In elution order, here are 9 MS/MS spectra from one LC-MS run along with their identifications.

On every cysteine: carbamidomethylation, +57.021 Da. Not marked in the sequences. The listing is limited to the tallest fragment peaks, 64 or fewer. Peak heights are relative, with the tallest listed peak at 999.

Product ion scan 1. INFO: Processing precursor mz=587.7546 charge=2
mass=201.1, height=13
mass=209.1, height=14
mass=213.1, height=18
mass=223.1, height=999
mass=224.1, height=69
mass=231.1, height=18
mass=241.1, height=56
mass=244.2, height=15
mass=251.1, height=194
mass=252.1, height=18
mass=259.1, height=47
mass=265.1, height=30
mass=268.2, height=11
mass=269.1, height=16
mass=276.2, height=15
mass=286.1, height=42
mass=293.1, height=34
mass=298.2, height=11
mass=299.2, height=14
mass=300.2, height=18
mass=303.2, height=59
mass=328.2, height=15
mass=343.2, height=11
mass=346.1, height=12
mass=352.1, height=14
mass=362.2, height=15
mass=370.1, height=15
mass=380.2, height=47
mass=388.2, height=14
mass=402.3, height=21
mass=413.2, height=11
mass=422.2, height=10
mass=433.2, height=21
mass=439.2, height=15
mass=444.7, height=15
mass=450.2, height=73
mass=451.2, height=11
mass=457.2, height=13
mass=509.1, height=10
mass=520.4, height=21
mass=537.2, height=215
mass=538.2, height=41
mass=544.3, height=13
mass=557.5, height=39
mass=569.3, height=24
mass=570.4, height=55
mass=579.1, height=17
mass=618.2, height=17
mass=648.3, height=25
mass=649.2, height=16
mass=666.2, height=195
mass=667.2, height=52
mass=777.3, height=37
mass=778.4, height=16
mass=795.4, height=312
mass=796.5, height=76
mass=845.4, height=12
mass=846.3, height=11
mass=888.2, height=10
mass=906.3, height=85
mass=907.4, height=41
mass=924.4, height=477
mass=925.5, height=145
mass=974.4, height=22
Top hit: SYEEESFQR, 0.99
Interpreted peaks:
303.2 y2
450.2 y3
537.2 y4
666.2 y5
795.4 y6
924.4 y7
251.1 b2
380.2 b3
286.1 y2-NH3
433.2 y3-NH3
648.3 y5-H2O
777.3 y6-H2O
906.3 y7-H2O
223.1 a2
451.2 y3 isotope
538.2 y4 isotope
667.2 y5 isotope
796.5 y6 isotope
925.5 y7 isotope

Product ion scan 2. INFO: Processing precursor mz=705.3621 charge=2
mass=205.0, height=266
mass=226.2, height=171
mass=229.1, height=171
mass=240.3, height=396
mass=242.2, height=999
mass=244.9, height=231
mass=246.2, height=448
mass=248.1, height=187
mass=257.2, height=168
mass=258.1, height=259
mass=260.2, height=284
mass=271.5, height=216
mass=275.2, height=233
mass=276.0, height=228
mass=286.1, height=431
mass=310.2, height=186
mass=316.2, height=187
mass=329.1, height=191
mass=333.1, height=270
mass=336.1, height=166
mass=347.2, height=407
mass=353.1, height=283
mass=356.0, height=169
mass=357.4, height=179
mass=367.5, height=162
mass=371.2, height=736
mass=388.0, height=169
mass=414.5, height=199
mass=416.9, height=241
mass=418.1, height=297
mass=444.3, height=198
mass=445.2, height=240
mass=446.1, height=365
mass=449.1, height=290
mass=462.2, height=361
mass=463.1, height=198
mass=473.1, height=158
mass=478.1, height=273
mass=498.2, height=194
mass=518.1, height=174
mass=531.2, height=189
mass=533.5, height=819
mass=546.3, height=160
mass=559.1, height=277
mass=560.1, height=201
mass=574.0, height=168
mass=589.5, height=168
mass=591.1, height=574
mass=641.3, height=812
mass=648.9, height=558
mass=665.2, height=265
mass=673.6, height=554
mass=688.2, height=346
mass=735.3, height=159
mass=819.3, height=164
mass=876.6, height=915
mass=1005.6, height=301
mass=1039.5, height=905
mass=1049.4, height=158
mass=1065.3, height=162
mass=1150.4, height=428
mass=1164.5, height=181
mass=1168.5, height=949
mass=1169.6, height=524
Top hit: LKEYGLDEDTVK, 0.99
Interpreted peaks:
246.2 y2
347.2 y3
462.2 y4
1039.5 y9
1168.5 y10
648.9 y11++
242.2 b2
371.2 b3
1164.5 b10
445.2 y4-NH3
353.1 b3-H2O
591.1 y5 or b5
819.3 y7 or b7
1169.6 y10 isotope

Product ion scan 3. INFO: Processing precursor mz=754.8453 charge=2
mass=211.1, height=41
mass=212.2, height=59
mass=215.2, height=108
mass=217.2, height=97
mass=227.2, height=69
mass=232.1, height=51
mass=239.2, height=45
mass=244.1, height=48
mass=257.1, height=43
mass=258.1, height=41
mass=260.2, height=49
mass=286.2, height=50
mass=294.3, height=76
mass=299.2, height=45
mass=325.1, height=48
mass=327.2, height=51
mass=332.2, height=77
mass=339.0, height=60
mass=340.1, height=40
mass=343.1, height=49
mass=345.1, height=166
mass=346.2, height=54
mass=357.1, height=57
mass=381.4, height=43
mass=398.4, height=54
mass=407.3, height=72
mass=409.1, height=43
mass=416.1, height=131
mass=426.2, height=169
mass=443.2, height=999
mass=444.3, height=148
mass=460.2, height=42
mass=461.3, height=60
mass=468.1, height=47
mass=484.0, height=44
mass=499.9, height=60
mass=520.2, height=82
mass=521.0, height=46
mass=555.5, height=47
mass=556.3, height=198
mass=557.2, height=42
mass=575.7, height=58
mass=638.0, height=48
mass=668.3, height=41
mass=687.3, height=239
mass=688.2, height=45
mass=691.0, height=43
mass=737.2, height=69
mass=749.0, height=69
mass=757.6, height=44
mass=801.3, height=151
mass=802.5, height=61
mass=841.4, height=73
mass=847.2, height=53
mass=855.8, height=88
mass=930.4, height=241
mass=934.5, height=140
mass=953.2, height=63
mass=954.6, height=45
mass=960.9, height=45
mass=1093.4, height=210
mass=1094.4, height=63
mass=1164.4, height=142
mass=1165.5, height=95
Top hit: SEQAYENMIPNGR, 0.99
Interpreted peaks:
232.1 y2
443.2 y4
556.3 y5
687.3 y6
801.3 y7
930.4 y8
1093.4 y9
1164.4 y10
217.2 b2
345.1 b3
416.1 b4
426.2 y4-NH3
327.2 b3-H2O
444.3 y4 isotope
557.2 y5 isotope
688.2 y6 isotope
802.5 y7 isotope
1094.4 y9 isotope
1165.5 y10 isotope

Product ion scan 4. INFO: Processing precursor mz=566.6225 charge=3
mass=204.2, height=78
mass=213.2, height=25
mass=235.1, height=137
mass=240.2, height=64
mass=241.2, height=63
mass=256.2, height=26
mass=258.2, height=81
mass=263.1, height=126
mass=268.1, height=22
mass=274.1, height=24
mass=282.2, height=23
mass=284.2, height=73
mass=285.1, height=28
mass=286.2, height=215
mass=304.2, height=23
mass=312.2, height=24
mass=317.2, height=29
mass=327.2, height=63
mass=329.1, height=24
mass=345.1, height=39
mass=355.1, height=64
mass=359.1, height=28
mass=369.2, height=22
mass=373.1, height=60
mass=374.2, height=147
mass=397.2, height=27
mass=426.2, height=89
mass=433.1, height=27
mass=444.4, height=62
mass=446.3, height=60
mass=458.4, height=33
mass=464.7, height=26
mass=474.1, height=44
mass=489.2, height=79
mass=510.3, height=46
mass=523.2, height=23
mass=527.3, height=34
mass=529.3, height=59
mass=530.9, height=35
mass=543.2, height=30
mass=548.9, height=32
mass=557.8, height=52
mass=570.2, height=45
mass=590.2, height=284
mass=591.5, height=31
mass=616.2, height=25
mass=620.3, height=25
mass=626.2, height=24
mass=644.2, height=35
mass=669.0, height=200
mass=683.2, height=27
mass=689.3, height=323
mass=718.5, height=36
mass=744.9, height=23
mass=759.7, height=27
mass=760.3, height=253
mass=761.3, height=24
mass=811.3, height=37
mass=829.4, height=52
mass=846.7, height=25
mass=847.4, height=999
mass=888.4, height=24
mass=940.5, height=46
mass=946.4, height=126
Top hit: VYVPGEIEQLHEER, 0.99
Interpreted peaks:
304.2 y2
433.1 y3
570.2 y4
811.3 y6
940.5 y7
669.0 y11++
718.5 y12++
263.1 b2
235.1 a2
689.3 b12-H2O++ or b12-NH3++

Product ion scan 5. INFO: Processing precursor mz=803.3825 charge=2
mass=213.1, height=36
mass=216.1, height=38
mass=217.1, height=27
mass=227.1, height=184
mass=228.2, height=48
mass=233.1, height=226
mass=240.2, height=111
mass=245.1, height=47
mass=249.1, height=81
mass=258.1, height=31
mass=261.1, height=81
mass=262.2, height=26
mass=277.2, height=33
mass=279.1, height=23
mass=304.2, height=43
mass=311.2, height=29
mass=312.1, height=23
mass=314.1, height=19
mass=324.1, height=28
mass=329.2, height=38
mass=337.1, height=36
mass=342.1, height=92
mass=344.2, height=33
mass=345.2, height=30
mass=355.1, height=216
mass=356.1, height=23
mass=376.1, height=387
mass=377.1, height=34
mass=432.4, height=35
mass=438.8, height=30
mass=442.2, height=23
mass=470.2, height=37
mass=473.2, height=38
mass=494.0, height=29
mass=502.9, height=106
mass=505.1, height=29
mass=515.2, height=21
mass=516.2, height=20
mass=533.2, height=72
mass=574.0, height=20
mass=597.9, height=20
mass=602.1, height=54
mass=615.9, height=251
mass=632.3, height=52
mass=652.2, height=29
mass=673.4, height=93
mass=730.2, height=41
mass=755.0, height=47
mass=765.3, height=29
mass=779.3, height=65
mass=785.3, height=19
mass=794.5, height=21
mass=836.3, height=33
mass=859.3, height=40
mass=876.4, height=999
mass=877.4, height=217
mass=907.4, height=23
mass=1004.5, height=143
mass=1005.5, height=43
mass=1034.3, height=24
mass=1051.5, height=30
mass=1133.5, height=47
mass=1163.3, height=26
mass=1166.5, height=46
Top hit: IYYDGSAALFSNER, 0.90
Interpreted peaks:
304.2 y2
505.1 y4
652.2 y5
765.3 y6
836.3 y7
907.4 y8
1051.5 y10
1166.5 y11
277.2 b2
249.1 a2

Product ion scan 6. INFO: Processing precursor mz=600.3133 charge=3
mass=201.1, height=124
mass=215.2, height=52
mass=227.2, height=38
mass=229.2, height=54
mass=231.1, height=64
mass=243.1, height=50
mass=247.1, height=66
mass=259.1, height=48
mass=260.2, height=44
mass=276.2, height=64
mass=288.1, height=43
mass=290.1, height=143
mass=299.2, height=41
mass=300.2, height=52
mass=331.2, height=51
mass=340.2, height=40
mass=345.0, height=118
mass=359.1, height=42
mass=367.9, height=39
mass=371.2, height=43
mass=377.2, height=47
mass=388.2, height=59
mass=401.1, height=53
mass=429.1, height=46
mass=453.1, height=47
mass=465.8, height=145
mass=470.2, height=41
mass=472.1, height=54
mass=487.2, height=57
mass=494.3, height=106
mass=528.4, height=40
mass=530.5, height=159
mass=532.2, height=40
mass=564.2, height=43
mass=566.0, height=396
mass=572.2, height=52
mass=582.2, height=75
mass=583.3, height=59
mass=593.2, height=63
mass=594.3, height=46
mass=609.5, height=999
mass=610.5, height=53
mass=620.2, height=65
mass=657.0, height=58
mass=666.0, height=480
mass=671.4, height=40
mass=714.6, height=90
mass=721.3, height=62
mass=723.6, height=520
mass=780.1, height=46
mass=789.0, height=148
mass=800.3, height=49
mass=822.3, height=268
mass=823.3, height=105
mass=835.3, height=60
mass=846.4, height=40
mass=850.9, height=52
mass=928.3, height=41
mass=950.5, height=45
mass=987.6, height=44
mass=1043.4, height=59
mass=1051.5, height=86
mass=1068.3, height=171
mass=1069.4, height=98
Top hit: GLEAYTLTDNGAVYAIK, 0.90
Interpreted peaks:
331.2 y3
494.3 y4
593.2 y5
721.3 y7
835.3 y8
950.5 y9
1051.5 y10
714.6 y13++
300.2 b3
371.2 b4

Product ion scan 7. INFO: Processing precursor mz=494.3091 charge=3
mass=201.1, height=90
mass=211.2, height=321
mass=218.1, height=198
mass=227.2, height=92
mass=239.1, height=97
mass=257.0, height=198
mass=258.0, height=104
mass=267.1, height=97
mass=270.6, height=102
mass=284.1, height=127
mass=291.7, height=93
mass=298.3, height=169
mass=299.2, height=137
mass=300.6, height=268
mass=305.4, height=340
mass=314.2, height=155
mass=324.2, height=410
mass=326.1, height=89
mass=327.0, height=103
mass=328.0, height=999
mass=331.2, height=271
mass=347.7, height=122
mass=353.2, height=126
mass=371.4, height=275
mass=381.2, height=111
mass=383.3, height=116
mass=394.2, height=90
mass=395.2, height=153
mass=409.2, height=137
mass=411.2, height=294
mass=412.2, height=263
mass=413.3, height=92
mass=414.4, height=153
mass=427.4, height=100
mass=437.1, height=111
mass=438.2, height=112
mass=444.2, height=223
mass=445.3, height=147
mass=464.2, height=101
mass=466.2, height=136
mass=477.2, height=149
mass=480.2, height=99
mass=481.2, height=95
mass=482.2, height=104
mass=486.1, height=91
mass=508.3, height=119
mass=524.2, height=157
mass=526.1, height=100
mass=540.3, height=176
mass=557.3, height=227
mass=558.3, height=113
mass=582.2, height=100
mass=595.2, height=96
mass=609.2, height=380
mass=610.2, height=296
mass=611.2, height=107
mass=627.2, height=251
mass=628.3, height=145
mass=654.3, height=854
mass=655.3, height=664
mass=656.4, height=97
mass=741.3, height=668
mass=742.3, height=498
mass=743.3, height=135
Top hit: IGIQQSLSPLLIAK, 0.99
Interpreted peaks:
218.1 y2
331.2 y3
444.2 y4
557.3 y5
654.3 y6
741.3 y7
371.4 y7++
284.1 b3
540.3 b5
414.4 b8++
394.2 b4-H2O
558.3 y5 isotope

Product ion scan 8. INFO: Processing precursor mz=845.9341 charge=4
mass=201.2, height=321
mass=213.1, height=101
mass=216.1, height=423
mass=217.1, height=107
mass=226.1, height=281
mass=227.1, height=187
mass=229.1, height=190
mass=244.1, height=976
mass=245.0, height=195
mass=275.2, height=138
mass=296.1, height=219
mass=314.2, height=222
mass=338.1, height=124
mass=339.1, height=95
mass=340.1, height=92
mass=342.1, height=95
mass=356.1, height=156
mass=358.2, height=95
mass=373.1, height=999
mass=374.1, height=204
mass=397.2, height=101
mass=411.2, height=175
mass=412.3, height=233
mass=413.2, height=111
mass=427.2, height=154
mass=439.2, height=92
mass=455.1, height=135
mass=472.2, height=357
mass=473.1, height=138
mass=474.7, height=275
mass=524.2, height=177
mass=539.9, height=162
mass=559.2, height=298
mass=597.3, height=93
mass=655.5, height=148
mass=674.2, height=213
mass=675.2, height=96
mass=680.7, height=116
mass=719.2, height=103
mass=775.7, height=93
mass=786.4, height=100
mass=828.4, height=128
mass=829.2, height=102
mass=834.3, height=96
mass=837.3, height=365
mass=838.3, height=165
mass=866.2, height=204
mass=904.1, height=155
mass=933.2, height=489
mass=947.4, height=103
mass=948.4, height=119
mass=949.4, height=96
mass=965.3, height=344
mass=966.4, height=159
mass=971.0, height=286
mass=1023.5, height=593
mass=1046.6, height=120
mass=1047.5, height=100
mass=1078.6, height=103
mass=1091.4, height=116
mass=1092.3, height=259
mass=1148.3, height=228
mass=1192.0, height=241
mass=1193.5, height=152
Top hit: NEEVLSLLTSIHPGIQVIEDDIQYDFHQK, 0.99
Interpreted peaks:
275.2 y2
412.3 y3
559.2 y4
674.2 y5
837.3 y6
965.3 y7
1078.6 y8
539.9 y8++
1193.5 y9
597.3 y9++
1023.5 y17++
1091.4 y18++
1148.3 y19++
1192.0 y20++
933.2 y24+++
244.1 b2
373.1 b3
472.2 b4
947.4 y7-H2O
948.4 y7-NH3
226.1 b2-H2O
356.1 b3-NH3
455.1 b4-NH3
216.1 a2
866.2 y22+++ or b16++
374.1 b3 isotope
473.1 b4 isotope
675.2 y5 isotope
838.3 y6 isotope
966.4 y7 isotope

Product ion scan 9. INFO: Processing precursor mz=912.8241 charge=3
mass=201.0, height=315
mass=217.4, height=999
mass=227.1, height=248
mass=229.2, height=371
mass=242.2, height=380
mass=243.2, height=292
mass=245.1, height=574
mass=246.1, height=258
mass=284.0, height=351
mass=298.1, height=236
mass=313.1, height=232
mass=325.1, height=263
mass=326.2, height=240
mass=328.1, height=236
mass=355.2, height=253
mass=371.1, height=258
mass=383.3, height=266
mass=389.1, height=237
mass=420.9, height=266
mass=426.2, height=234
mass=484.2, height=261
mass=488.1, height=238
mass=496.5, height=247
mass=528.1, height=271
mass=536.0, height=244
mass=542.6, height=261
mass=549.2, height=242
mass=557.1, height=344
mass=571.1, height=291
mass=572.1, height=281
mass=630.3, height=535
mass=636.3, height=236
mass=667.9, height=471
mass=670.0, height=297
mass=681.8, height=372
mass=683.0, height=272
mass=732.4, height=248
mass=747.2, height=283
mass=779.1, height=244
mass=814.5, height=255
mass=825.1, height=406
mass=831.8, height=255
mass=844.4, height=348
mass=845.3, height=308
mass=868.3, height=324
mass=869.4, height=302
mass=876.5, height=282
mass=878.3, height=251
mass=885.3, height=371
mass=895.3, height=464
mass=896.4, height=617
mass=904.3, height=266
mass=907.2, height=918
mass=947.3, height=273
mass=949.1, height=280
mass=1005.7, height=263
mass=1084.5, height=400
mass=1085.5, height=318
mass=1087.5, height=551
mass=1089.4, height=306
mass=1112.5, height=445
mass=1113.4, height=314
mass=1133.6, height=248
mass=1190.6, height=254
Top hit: LMLEQILRDLHTADNEWSVALLR, 0.90
Interpreted peaks:
571.1 y5
844.4 y7
1087.5 y9
542.6 y14+++
1190.6 y20++
245.1 b2
1112.5 b9
681.8 b11++
732.4 b12++
947.3 b16++
383.3 y3-H2O
227.1 b2-H2O
1113.4 b9 isotope

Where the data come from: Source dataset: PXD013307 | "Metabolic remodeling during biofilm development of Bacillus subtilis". Origin (species): Bacillus subtilis subsp. subtilis NCIB 3610 = ATCC 6051 = DSM 10. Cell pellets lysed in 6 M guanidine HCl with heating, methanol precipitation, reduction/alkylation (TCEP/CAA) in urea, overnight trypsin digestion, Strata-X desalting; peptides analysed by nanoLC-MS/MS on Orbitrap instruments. The sample: strain: NCIB 3610; material: pellicle biofilm cells; time: 28 h. Proteolytic enzyme: trypsin. Dissociation method: HCD. The fragment scans are low resolution (about ±0.5 m/z).